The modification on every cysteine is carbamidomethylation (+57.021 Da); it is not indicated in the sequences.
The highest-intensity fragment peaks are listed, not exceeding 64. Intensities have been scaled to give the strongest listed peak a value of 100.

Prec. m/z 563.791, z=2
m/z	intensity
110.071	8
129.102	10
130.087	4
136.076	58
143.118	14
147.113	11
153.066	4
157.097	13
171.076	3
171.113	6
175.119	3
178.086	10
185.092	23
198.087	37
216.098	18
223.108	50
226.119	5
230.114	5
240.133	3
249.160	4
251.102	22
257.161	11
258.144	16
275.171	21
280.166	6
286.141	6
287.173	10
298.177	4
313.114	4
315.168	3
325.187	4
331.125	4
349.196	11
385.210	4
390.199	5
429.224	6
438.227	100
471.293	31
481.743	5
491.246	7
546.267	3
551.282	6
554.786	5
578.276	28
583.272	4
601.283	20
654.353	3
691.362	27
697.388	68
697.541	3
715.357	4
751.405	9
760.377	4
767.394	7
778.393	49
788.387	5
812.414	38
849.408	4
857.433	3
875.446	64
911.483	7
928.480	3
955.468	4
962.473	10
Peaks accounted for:
y1 +K	147.11
y2 +Q	275.17
y4 +PV	471.29
y6 +PE	697.39
y6++	349.20
y7 +D	812.41
y8 +V	911.48
b3 +GSA	216.10
b4 +V	315.17
y1-H2O	129.10
y1-NH3	130.09
y2-H2O	257.16
y2-NH3	258.14
b3-H2O	198.09
a4	287.17
parent-H2O++	554.79
int(AVD)	286.14
int(PVQ)	325.19
int(PEPVQ)	551.28
Putative peptide: GSAVDPEPVQK, probability 45%; alternatively GSAVDPEPQVK, probability 30%
These differ by one swap of neighbours.
Apparently also in the isolation window: YSPSLSTDQK, charge 2, m/z 563.27; its peaks: b2 251.10, y3 390.20, y4 491.25, y5 578.28, y6 691.36, y7 778.39, y8 875.45, y9 962.47

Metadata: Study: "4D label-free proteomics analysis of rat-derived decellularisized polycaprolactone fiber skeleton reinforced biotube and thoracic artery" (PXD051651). The sample under study is from Rattus norvegicus. Sample details: material: decellularized polycaprolactone fiber reinforced biotube. Digestion: trypsin. Acquisition details: instrument Orbitrap Fusion, fragmentation HCD.